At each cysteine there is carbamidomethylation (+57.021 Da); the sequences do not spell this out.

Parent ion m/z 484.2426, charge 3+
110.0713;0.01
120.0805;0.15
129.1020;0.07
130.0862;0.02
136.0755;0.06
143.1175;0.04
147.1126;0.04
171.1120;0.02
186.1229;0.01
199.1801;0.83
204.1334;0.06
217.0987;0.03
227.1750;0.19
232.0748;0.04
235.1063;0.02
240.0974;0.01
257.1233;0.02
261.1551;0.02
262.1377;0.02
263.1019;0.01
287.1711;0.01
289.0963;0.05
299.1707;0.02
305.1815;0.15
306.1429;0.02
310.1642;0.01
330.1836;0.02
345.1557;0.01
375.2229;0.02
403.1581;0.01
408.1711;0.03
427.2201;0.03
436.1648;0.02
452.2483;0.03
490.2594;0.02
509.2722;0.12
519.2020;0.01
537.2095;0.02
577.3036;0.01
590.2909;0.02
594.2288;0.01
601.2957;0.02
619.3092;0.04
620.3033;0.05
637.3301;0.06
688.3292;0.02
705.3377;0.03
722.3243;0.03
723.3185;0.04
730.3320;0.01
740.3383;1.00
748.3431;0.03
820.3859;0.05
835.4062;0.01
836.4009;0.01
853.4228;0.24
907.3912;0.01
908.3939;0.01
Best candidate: AVQQYLEETQNK (fairly high, 90%)
Mods: none
Molecular formula: C62H99N17O23
Precursor error: -2.8 ppm
Share of listed intensity explained: 10%
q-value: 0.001
Neutral mass: 1449.706 Da
Stretches of unproven order: A1-V2, Q4-Y5, T9-Q10
Fragment ions: y1 (147.1126) | y2 (261.1551) | y4 (490.2594) | y5 (619.3092) | y6 (748.3431) | b2 (171.1120) | b3 (299.1707) | b5 (590.2909) | y1-H2O (129.1020) | y1-NH3 (130.0862) | y5-H2O (601.2957) | y6-H2O (730.3320) | a2 (143.1175) | imm(Y) (136.0755)

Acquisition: Organisms in this study: Homo sapiens and Mus musculus. The sample: strain: C57BL/6; material: cerebellum; genotype: Sacs knockout; extract: whole tissue lysate (8 M urea); method: Orbitrap Exploris 480. Protease: trypsin. For these spectra the fragmentation method was HCD.